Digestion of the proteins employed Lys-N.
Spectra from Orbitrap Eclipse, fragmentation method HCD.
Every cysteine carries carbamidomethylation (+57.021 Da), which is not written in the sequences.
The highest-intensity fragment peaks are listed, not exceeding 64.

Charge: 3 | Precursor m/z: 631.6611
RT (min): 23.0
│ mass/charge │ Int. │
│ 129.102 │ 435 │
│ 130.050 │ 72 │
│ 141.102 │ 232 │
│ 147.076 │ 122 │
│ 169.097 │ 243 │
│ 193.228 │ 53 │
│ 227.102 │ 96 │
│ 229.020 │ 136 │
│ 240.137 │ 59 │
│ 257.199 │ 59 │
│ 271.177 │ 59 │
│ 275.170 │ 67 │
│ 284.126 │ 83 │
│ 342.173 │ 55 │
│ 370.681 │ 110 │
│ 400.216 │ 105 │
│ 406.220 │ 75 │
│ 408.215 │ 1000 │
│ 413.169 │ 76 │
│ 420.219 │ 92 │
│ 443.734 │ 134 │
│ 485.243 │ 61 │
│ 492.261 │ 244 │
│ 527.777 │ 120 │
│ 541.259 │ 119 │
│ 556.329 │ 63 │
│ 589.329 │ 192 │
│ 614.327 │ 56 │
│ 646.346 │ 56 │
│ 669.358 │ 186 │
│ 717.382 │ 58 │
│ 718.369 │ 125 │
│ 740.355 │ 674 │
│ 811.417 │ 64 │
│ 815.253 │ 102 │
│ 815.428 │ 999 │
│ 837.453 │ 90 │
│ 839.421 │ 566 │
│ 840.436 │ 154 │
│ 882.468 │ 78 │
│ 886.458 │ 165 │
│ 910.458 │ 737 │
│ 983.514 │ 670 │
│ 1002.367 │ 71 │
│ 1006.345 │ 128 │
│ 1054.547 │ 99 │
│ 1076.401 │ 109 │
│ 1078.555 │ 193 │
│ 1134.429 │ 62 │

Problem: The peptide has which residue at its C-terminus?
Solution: Glutamine, i.e. Q.

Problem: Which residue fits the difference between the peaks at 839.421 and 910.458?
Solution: The peaks are 71.037 apart, matching alanine (A) with residue mass 71.037.

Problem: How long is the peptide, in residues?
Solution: 19 residues.

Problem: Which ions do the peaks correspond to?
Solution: 147.076 y1, 275.170 y2, 589.329 y5, 718.369 y6, 815.428 y7, 408.215 y7(2+), 886.458 y8, 443.734 y8(2+), 983.514 y9, 492.261 y9(2+), 1054.547 y10, 527.777 y10(2+), 400.216 b4, 342.173 b7(2+), 740.355 b8, 370.681 b8(2+), 839.421 b9, 420.219 b9(2+), 910.458 b10, 1078.555 b12, 130.050 y1-NH3, 882.468 a10, 141.102 internal AP-CO, 169.097 internal AP, 227.102 internal PE, 541.259 internal PEGEK, 669.358 internal PEGEKK

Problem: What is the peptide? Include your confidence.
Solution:
1) KAEAGPEGVAPAPEGEKKQ: firm, 99%

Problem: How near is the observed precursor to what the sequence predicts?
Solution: By calculation the m/z is 631.6619, which means an error of -1.3 ppm.

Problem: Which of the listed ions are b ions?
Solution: b4, b7, b8, b9, b10 and b12.

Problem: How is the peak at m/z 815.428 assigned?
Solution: m/z 815.428 is assigned as y7, that is, the last 7 residues (PEGEKKQ), charge 1+.

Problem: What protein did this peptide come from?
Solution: Hypoxia up-regulated protein 1 (HYOU1, Q9Y4L1), residues 669 to 687.